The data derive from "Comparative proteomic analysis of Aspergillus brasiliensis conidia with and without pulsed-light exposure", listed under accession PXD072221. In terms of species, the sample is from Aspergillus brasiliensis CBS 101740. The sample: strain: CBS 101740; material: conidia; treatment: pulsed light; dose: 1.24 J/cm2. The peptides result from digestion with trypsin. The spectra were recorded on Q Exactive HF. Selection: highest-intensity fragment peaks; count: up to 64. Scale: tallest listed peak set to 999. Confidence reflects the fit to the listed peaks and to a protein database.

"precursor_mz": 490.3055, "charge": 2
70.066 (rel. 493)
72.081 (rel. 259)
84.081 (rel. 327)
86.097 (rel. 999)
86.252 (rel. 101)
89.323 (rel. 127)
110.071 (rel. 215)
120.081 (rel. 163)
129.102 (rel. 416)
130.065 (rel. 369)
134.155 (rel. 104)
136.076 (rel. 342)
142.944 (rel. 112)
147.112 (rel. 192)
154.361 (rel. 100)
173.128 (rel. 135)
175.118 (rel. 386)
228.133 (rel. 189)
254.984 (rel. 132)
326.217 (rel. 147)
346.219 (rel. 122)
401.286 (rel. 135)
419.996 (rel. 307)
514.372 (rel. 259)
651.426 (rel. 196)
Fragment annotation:
imm(L/I)	86.097
imm(H)	110.071
y1	175.118
b2	228.133
y5++	326.217
y3	401.286
y4	514.372
y5	651.426
Best candidate: LNTHLLLR, 99%
Elemental formula: C44H78N14O11; Calculated monoisotopic mass: 978.5974 Da; Mass error: -1.0 ppm; Bond coverage: 5 of 7; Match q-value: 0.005; Taxon: Aspergillus brasiliensis